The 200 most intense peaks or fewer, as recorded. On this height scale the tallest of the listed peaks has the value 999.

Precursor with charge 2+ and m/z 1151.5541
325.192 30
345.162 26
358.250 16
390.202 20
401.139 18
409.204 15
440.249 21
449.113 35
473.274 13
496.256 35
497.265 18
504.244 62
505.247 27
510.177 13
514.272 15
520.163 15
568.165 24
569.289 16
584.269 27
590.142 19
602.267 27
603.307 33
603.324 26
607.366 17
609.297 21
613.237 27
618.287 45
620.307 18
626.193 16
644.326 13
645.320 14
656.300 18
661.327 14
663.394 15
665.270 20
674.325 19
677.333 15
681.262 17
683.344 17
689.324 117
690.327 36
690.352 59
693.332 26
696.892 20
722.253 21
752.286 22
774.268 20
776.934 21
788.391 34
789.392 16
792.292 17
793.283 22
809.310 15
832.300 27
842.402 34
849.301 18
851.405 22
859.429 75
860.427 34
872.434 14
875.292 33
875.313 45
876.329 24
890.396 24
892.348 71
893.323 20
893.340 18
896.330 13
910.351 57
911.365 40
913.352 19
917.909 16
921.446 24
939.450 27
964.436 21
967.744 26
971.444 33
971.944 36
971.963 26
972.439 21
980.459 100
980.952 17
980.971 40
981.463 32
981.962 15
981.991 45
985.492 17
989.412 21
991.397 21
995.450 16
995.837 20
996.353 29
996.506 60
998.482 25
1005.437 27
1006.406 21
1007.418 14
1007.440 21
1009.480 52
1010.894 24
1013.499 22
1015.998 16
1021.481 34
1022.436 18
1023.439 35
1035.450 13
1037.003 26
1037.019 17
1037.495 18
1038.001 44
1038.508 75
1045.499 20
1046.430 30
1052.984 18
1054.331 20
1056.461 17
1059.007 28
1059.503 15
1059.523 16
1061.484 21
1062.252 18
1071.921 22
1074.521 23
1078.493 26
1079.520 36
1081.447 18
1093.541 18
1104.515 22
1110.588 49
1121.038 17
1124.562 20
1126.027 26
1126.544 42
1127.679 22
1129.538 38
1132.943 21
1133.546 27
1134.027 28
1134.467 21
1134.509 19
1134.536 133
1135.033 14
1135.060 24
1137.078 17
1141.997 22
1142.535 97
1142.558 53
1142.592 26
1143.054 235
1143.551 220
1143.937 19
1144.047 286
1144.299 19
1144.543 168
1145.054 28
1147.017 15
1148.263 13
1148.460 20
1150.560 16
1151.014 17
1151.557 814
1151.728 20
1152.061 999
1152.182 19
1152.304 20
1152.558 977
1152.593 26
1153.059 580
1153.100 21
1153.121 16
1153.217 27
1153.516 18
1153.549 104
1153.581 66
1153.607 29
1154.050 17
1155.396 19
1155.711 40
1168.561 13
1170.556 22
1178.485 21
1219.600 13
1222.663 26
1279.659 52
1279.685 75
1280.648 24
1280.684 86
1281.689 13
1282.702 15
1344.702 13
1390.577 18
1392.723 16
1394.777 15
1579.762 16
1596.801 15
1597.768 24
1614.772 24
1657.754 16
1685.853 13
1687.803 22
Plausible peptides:
#1 QTIGNSC(+47.98)GTIGLIHAVANNQDK (confidence 0.90)
Mass error: -3.6 ppm
Bond coverage: 17 of 21
Source protein: Ubiquitin carboxyl-terminal hydrolase isozyme L1 (UCHL1, P09936)
Position in protein: 84-105
Organism: Homo sapiens
Stretches of unproven order: Q1-T2, G4-N5, Q20-D21
Assignments:
390.20,y3
504.24,y4
618.29,y5
689.32,y6
788.39,y7
859.43,y8
996.51,y9
1222.66,y11
1279.69,y12
696.89,y13(2+)
851.41,y16(2+)
980.46,y19(2+)
1037.00,y20(2+)
514.27,b5
752.29,b7
809.31,b8
910.35,b9
1023.44,b10
1078.49,b21(2+)
842.40,y8-17
603.32,y11-17(2+)
971.44,y19-18(2+)
971.96,y19-17(2+)
325.19,b3-18
496.26,b5-18
584.27,b6-17
792.29,b8-17
892.35,b9-18
893.32,b9-17
1005.44,b10-18
1006.41,b10-17
1596.80,b16-17
995.45,a10
1142.56,p-18(2+)
1143.05,p-17(2+)
1151.56,p(2+)
505.25,y4 M+1
690.33,y6 M+1
789.39,y7 M+1
860.43,y8 M+1
971.94,y19-18(2+) M+1
972.44,y19-18(2+) M+2
980.95,y19(2+) M+1
1143.55,p-17(2+) M+1
1144.05,p-17(2+) M+2
1144.54,p-17(2+) M+3
1152.06,p(2+) M+1
1152.56,p(2+) M+2
1153.06,p(2+) M+3
1280.68,y12 M+1
1281.69,y12 M+2
1282.70,y12 M+3

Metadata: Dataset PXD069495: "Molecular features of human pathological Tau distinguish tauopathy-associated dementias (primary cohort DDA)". The sample is from Homo sapiens. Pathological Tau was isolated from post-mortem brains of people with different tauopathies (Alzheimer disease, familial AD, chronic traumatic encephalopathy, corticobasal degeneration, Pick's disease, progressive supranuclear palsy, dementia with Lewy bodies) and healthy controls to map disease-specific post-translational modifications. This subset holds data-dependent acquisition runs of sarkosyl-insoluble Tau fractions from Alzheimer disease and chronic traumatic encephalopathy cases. Sample conditions: material: cerebral cortex; clinical group: chronic traumatic encephalopathy; extract: sarkosyl-insoluble fraction. The sample was digested using trypsin. The instrument was timsTOF Pro.